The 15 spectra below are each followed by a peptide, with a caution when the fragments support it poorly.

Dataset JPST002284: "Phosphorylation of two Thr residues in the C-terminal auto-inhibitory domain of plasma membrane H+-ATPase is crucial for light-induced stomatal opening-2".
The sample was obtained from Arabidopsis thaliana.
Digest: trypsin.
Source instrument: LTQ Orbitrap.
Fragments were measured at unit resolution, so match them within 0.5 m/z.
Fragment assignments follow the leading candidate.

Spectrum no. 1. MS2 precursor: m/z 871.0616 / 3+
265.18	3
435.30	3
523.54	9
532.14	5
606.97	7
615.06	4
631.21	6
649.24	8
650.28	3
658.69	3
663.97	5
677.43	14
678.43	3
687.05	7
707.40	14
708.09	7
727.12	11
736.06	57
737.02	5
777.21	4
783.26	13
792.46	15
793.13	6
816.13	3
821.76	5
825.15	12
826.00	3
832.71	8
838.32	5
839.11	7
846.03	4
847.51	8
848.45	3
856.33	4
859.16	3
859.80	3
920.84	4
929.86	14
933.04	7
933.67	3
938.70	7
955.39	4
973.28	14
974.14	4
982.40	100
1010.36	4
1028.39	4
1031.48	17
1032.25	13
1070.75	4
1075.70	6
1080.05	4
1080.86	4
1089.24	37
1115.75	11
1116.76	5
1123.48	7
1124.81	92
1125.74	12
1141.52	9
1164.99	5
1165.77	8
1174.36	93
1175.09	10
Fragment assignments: 265.18 = b2 | 435.30 = b4 | 523.54 = y8^2 | 532.14 = b5-H2O | 631.21 = b6-H2O | 649.24 = b6 | 650.28 = b6 iso1 | 677.43 = y5 | 678.43 = y5 iso1 | 687.05 = y12-H3PO4^2 | 707.40 = y11^2 | 727.12 = y12-H2O^2 or y12-NH3^2 | 736.06 = y12^2 | 792.46 = y6 or y13^2 | 825.15 = y14-H3PO4^2 | 929.86 = y15-NH3^2 or y15-H2O^2 | 933.04 = y16-H3PO4^2 | 973.28 = y16-H2O^2 or y16-NH3^2 | 982.40 = y16^2 | 1010.36 = b9-H2O | 1028.39 = b9 | 1031.48 = y17^2 | 1075.70 = y19-H3PO4^2 | 1089.24 = y18^2 | 1115.75 = y19-H2O^2 | 1123.48 = b10-H2O | 1124.81 = y19^2 | 1141.52 = b10 | 1174.36 = y20^2
Best candidate: TYVADVSEYLGSNS[+79.9663]PRDPYLER 95%
Calculated monoisotopic mass: 2610.1639 Da
Cleavages seen: 10 of 21
Measured neutral mass: 2610.163 Da

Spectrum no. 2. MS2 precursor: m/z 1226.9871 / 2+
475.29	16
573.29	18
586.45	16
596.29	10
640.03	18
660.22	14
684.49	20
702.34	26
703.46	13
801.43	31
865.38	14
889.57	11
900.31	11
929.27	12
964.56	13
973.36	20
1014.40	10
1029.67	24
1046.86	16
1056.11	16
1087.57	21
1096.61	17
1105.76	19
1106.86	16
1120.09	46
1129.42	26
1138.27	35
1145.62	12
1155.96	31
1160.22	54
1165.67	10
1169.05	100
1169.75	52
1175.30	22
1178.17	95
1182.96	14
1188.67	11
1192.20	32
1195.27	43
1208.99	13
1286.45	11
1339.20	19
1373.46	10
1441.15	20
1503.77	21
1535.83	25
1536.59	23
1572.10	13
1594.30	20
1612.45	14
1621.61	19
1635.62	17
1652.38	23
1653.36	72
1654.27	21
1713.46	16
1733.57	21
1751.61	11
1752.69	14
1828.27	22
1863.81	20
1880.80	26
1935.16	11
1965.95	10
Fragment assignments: 475.29 = y5-H3PO4 | 573.29 = y5 | 702.34 = y6 | 801.43 = y7 | 865.38 = y16-H3PO4^2 | 900.31 = y8 | 1178.17 = precursor-H3PO4^2 | 1635.62 = b14-NH3 | 1751.61 = b15 | 1752.69 = b15 iso1 | 1863.81 = b16-NH3 | 1880.80 = b16
Best candidate: VFTYDNTAS[+79.9663]ETDEVVETS[+79.9663]TGK 35% / VFTYDNTAS[+79.9663]ETDEVVETST[+79.9663]GK 20% / VFTYDNT[+79.9663]ASETDEVVETS[+79.9663]TGK 10% / VFTYDNT[+79.9663]ASETDEVVETST[+79.9663]GK 5%
Too few site-determining ions to place the modification firmly.
Measured neutral mass: 2451.960 Da

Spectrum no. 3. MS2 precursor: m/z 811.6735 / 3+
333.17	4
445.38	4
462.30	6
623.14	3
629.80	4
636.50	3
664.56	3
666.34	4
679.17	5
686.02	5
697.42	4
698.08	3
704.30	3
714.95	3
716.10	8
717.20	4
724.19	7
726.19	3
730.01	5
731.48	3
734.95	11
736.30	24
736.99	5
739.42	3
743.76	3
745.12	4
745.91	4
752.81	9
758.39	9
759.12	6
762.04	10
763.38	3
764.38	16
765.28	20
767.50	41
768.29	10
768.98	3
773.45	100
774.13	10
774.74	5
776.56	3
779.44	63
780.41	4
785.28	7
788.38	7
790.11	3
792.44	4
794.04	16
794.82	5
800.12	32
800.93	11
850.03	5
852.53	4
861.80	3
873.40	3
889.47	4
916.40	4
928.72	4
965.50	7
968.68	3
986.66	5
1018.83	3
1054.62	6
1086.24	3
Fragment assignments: 333.17 = y3 | 462.30 = y4 | 666.34 = y12^2 | 734.95 = y13^2 | 736.30 = y20^3 | 774.13 = y21^3 | 779.44 = precursor-H3PO4^3 | 889.47 = y8 | 965.50 = b9
Best candidate: LNGNGQEHDHSSTS[+79.9663]PKSDEASR 40% / LNGNGQEHDHSS[+79.9663]TSPKSDEASR 30% / LNGNGQEHDHS[+79.9663]STSPKSDEASR 20%
Too few site-determining ions to place the modification firmly.
Measured neutral mass: 2431.999 Da

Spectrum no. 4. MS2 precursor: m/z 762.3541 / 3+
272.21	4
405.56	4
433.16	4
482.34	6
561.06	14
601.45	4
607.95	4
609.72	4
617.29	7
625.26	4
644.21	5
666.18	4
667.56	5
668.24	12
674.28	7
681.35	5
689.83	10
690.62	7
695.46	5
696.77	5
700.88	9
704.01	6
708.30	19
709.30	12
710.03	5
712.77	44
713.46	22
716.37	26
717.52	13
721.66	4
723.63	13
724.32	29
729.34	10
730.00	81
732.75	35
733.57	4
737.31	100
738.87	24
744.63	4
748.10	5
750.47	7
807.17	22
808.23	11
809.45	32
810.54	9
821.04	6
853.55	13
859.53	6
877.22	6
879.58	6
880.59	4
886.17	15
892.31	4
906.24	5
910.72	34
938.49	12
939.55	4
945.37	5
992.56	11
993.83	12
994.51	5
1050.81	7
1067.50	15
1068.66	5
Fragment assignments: 482.34 = y4 | 561.06 = b12-H3PO4^2 | 617.29 = b6-NH3 | 625.26 = b13-H3PO4^2 | 689.83 = b14-H3PO4^2 | 700.88 = y19^3 | 708.30 = b8-H3PO4 | 730.00 = precursor-H3PO4^3 | 809.45 = y7 | 810.54 = y7 iso1 | 910.72 = y17^2 | 938.49 = y8 | 939.55 = y8 iso1 | 993.83 = y18^2 | 1067.50 = y9 | 1068.66 = y9 iso1
Best candidate: ANLS[+79.9663]PAGDKANVEEPMVYATK 90%
Calculated monoisotopic mass: 2284.0447 Da
Cleavages seen: 7 of 20
Measured neutral mass: 2284.040 Da

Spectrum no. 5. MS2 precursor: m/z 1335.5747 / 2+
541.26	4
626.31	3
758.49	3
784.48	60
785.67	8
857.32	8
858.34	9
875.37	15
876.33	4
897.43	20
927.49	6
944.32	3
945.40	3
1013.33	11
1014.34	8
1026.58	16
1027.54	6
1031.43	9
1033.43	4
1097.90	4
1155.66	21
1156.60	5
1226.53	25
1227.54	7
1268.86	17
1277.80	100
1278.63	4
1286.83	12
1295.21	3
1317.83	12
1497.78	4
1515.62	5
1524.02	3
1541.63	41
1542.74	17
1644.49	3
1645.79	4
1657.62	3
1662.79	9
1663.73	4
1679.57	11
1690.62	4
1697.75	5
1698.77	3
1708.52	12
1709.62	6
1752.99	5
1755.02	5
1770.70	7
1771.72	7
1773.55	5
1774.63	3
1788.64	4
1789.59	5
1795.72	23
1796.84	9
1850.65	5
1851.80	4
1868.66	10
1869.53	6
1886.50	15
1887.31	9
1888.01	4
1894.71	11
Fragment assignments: 541.26 = y5-NH3 | 784.48 = y7 | 785.67 = y7 iso1 | 857.32 = b9-H2O | 858.34 = b9-NH3 | 875.37 = b9 | 876.33 = b9 iso1 | 897.43 = y8 | 944.32 = b10-H2O | 1026.58 = y9 | 1027.54 = y9 iso1 | 1031.43 = b11-H3PO4 | 1155.66 = y10 or y21^2 | 1226.53 = y11 | 1227.54 = y11 iso1 | 1286.83 = precursor-H3PO4^2 | 1515.62 = b15 | 1541.63 = y14 | 1542.74 = y14 iso1 | 1644.49 = b16 | 1690.62 = y15-H2O | 1697.75 = y16-H3PO4 | 1698.77 = y16-H3PO4 iso1 | 1708.52 = y15 | 1709.62 = y15 iso1 | 1773.55 = b17 | 1774.63 = b17 iso1 | 1788.64 = b18-H3PO4 | 1789.59 = b18-H3PO4 iso1 | 1795.72 = y16 | 1868.66 = b18-H2O | 1886.50 = b18 | 1887.31 = b18 iso1 | 1894.71 = y17
Best candidate: TSGDETANVSS[+79.9663]PSMAEELPEQSVPK 85% / TSGDETANVSSPS[+79.9663]MAEELPEQSVPK 5%
Too few site-determining ions to place the modification firmly.
Calculated monoisotopic mass: 2669.1415 Da
Cleavages seen: 9 of 24
Measured neutral mass: 2669.135 Da

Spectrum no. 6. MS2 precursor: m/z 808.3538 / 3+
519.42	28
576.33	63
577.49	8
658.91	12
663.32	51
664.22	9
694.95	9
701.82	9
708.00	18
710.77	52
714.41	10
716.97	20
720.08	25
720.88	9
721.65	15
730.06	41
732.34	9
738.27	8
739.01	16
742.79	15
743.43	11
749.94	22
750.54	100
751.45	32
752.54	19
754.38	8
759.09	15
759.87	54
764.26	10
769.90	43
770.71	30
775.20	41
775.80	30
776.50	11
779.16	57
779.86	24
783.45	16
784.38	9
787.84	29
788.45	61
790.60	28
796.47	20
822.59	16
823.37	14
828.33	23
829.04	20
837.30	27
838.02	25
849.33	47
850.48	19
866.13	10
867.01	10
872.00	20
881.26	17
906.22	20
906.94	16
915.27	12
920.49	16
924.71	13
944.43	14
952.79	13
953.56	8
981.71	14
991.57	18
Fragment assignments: 519.42 = y5 | 576.33 = y6 | 577.49 = y6 iso1 | 663.32 = y7 | 664.22 = y7 iso1 | 694.95 = y15^2 | 716.97 = b13^2 | 739.01 = b15-H3PO4^2 | 750.54 = y8 | 751.45 = y8 iso1 | 775.80 = precursor-H3PO4^3 | 787.84 = b15^2 | 849.33 = y9 | 920.49 = y10 | 924.71 = b18^2 | 981.71 = b20^2 | 991.57 = y11
Best candidate: TLDVNHSTS[+79.9663]PNGEAAVSSGGDTAR 70% / TLDVNHST[+79.9663]SPNGEAAVSSGGDTAR 10%
Too few site-determining ions to place the modification firmly.
Measured neutral mass: 2422.040 Da

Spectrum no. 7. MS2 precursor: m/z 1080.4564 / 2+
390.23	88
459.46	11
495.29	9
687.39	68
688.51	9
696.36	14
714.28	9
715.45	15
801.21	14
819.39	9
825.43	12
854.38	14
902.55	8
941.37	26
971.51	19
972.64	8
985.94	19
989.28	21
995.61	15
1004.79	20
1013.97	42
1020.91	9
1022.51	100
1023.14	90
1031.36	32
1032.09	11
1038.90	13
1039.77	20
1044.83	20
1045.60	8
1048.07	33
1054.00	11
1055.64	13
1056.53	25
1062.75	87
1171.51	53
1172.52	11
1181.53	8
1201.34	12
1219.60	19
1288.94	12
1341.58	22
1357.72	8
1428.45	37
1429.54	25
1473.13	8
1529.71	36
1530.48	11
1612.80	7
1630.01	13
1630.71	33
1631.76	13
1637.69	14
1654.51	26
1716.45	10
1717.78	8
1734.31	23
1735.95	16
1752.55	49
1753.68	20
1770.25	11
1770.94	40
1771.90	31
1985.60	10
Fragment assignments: 390.23 = y3 | 687.39 = y6 | 688.51 = y6 iso1 | 714.28 = b8-H2O | 801.21 = b9-H2O | 819.39 = b9 | 854.38 = y7 | 941.37 = y8 | 971.51 = b11-H2O | 972.64 = b11-H2O iso1 | 1013.97 = y20-H2O^2 | 1023.14 = y20^2 | 1031.36 = precursor-H3PO4^2 | 1056.53 = y9 | 1171.51 = y10 | 1172.52 = y10 iso1 | 1219.60 = b13 | 1341.58 = y12 | 1428.45 = y13 | 1429.54 = y13 iso1 | 1529.71 = y14 | 1612.80 = y15-H2O | 1630.71 = y15 | 1631.76 = y15 iso1
Best candidate: DGGQTATTSGLDDSS[+79.9663]PTVSQR 98%
Calculated monoisotopic mass: 2158.9016 Da
Cleavages seen: 11 of 20
Measured neutral mass: 2158.898 Da

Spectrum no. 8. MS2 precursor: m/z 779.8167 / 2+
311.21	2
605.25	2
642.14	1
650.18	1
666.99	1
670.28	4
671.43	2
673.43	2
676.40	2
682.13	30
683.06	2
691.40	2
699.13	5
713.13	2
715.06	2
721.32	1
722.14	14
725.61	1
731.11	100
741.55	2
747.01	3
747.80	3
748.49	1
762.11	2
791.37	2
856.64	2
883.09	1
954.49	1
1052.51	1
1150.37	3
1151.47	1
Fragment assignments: 311.21 = b3-H3PO4 | 670.28 = y6-H3PO4 | 671.43 = y6-H3PO4 iso1 | 731.11 = precursor-H3PO4^2 | 791.37 = b7 | 1052.51 = y10-H3PO4 | 1150.37 = y10 | 1151.47 = y10 iso1
Best candidate: KIS[+79.9663]GPLDYSGS[+79.9663]M[+15.9949]K 50% / KIS[+79.9663]GPLDYS[+79.9663]GSM[+15.9949]K 40%
Too few site-determining ions to place the modification firmly.
Measured neutral mass: 1557.619 Da

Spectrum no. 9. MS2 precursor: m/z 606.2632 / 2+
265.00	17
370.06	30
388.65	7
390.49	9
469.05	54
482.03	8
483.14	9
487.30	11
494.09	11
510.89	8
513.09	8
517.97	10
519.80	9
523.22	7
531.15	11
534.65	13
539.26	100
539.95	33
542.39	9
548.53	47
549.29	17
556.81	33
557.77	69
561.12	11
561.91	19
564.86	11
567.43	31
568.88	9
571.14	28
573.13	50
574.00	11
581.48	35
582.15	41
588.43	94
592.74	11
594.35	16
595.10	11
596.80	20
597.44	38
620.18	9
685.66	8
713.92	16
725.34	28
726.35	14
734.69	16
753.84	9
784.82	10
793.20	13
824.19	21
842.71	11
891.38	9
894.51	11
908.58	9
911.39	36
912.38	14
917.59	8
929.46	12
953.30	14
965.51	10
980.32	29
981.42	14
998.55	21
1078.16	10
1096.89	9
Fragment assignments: 265.00 = y2-H2O | 370.06 = y3 | 469.05 = b4-H2O | 483.14 = y4 | 487.30 = b4 | 556.81 = precursor-H3PO4^2 | 597.44 = precursor-H2O^2 | 725.34 = y6 | 726.35 = y6 iso1 | 911.39 = b8-H2O | 929.46 = b8 | 953.30 = y8 | 998.55 = b9-H3PO4
Best candidate: EEDLKNLSS[+79.9663]P 98%
Calculated monoisotopic mass: 1210.5119 Da
Cleavages seen: 5 of 9
Measured neutral mass: 1210.512 Da

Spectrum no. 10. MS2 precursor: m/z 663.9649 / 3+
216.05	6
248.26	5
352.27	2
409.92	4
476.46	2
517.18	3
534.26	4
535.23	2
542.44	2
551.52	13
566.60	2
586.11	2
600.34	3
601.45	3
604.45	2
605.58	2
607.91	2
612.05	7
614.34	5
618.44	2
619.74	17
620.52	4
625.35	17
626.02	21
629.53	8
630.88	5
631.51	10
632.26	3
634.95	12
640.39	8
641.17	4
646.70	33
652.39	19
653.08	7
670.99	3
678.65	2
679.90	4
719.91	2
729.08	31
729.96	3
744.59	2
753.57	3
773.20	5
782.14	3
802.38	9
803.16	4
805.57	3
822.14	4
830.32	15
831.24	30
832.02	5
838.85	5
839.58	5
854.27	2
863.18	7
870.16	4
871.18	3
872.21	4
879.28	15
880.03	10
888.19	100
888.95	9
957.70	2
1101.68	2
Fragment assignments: 216.05 = b2 | 534.26 = b5 | 535.23 = b5 iso1 | 551.52 = y10^2 | 626.02 = y11-H2O^2 or y11-NH3^2 | 631.51 = precursor-H3PO4^3 | 679.90 = y13-H3PO4^2 | 729.08 = y13^2 | 802.38 = y14^2 | 831.24 = y15^2 | 838.85 = y16-H3PO4^2 | 879.28 = y16-NH3^2 or y16-H2O^2 | 888.19 = y16^2 or b9-H3PO4
Best candidate: SQNGFTSS[+79.9663]PADDVKVETK 90% / SQNGFTS[+79.9663]SPADDVKVETK 5%
Too few site-determining ions to place the modification firmly.
Calculated monoisotopic mass: 1988.8728 Da
Cleavages seen: 5 of 17
Measured neutral mass: 1988.873 Da

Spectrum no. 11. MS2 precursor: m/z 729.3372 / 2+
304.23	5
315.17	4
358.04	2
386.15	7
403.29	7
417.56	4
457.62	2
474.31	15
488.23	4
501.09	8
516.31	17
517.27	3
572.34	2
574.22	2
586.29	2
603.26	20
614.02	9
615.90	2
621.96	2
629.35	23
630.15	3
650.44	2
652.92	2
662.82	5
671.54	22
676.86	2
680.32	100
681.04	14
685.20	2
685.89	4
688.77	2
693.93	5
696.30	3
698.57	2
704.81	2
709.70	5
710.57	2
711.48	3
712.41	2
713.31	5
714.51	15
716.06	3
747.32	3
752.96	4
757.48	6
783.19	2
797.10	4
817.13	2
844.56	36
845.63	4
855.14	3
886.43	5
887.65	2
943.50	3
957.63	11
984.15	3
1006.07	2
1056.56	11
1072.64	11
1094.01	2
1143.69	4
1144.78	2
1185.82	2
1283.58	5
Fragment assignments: 304.23 = y2 | 315.17 = b2 | 358.04 = a3 | 386.15 = b3 | 403.29 = b4-H3PO4 | 474.31 = y4 | 501.09 = b4 | 516.31 = b5-H3PO4 | 517.27 = b5-H3PO4 iso1 | 603.26 = y5 | 614.02 = b5 | 629.35 = b6-H3PO4 | 680.32 = precursor-H3PO4^2 | 713.31 = y6-H2O | 714.51 = y6-NH3 | 757.48 = b7-H3PO4 | 844.56 = y7 | 845.63 = y7 iso1 | 886.43 = b8-H3PO4 | 943.50 = b9-H3PO4 | 957.63 = y8 | 1056.56 = b10-H3PO4 | 1072.64 = y9 | 1143.69 = y10 | 1144.78 = y10 iso1 | 1283.58 = b11
Best candidate: S[+79.9663]FADILQEGLER 99%
Calculated monoisotopic mass: 1456.6599 Da
Cleavages seen: 8 of 11
Measured neutral mass: 1456.660 Da

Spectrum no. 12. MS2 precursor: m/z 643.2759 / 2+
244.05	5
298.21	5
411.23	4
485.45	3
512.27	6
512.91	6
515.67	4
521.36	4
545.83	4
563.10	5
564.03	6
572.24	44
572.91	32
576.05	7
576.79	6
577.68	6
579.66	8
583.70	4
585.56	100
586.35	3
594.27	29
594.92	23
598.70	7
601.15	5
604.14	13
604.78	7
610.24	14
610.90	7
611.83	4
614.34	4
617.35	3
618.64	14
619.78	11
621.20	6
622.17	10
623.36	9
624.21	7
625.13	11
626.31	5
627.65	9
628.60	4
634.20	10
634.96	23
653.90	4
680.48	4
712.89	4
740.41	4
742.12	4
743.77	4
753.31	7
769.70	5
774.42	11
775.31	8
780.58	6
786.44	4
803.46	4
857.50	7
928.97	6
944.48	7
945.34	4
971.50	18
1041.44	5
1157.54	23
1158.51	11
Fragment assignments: 298.21 = b2-NH3 | 512.27 = y4 | 579.66 = y9^2 | 594.27 = precursor-H3PO4^2 | 617.35 = a5 | 634.20 = precursor-H2O^2 | 753.31 = y6-NH3 | 774.42 = b6 | 944.48 = b8-H3PO4 | 945.34 = b8-H3PO4 iso1 | 971.50 = y8 | 1041.44 = b9-H3PO4 | 1157.54 = y9 | 1158.51 = y9 iso1
Best candidate: KWNSEETS[+79.9663]PK 85% / KWNSEET[+79.9663]SPK 15%
Too few site-determining ions to place the modification firmly.
Calculated monoisotopic mass: 1284.5387 Da
Cleavages seen: 3 of 9
Measured neutral mass: 1284.537 Da

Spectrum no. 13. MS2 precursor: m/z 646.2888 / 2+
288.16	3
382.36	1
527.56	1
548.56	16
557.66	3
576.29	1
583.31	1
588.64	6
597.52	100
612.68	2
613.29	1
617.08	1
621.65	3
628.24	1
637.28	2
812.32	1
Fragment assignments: 382.36 = b3-H3PO4 | 548.56 = y4 | 597.52 = precursor-H3PO4^2
Best candidate: RRS[+79.9663]PS[+79.9663]PLYR 85%
Calculated monoisotopic mass: 1290.5635 Da
Cleavages seen: 1 of 8
Measured neutral mass: 1290.563 Da

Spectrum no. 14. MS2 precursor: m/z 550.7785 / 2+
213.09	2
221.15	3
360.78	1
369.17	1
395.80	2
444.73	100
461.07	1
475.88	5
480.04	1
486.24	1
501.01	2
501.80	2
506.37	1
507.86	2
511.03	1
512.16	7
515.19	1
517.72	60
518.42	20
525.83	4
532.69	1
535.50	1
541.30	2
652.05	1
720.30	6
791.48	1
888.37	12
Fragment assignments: 444.73 = y8^2 | 518.42 = y4-H2O | 720.30 = y6 | 888.37 = y8
Best candidate: VIPAPSPS[+79.9663]PR 55% / VIPAPS[+79.9663]PSPR 30%
Too few site-determining ions to place the modification firmly.
Measured neutral mass: 1099.542 Da

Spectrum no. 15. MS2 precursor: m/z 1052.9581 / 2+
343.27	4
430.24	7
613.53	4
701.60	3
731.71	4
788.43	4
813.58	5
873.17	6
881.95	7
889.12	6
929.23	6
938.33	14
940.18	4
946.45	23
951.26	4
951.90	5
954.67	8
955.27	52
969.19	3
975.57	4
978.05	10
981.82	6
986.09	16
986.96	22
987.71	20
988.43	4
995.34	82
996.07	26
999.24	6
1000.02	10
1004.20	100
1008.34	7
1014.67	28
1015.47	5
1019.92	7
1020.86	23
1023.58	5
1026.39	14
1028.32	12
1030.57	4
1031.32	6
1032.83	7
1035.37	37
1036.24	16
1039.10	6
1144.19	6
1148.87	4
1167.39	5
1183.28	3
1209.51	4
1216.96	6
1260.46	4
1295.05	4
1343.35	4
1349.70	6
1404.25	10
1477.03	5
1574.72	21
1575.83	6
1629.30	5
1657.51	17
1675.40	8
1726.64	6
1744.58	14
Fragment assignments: 430.24 = y4 | 938.33 = b17-H3PO4^2 | 940.18 = y9-H2O | 986.96 = b17^2 | 1004.20 = precursor-H3PO4^2 | 1404.25 = b11 | 1574.72 = b13 | 1575.83 = b13 iso1 | 1629.30 = y14 | 1657.51 = b14-H2O | 1675.40 = b14 | 1744.58 = b15-H2O
Best candidate: HQPLHSLS[+79.9663]S[+79.9663]QEGLTSPIN 45% / HQPLHS[+79.9663]LS[+79.9663]SQEGLTSPIN 25% / HQPLHS[+79.9663]LSS[+79.9663]QEGLTSPIN 15%
Too few site-determining ions to place the modification firmly.
Measured neutral mass: 2103.902 Da